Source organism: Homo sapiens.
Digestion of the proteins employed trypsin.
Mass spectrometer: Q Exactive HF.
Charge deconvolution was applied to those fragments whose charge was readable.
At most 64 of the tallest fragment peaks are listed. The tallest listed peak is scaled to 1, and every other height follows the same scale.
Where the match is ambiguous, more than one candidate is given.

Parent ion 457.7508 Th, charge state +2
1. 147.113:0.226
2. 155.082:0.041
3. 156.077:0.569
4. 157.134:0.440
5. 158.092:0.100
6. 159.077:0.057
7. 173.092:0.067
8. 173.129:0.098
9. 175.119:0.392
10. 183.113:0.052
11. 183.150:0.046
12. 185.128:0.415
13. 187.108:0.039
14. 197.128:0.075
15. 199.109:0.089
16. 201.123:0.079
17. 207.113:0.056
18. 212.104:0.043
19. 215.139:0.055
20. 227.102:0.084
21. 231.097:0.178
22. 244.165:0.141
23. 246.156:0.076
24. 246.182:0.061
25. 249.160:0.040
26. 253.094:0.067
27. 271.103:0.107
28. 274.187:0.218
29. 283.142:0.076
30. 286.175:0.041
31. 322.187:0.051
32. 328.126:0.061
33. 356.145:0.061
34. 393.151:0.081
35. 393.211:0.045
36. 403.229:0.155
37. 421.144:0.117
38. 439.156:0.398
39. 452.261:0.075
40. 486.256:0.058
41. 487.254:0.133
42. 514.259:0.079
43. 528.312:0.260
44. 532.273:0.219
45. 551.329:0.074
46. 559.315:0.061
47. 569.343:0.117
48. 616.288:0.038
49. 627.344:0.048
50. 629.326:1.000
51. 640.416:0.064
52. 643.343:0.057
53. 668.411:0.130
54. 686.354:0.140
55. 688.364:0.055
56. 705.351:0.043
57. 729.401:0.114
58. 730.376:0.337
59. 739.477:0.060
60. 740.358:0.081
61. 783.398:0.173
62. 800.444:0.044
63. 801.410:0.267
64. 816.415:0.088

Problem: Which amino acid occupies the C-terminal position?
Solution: R = arginine.

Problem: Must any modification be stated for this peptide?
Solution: No modifications to list.

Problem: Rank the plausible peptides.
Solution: IATPEEVR, 99%

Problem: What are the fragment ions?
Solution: AT-H2O internal (155.08), a_2 (157.13), y_1-NH3 (158.09), AT internal (173.09), y_1 (175.12), b_2 (185.13), TP internal (199.11), PE internal (227.10), y_2 (274.19), b_3 (286.18), PEE internal (356.15), y_3 (403.23), y_4-H2O (514.26), y_4 (532.27), y_5 (629.33), y_6 (730.38), y_7-H2O (783.40), y_7 (801.41)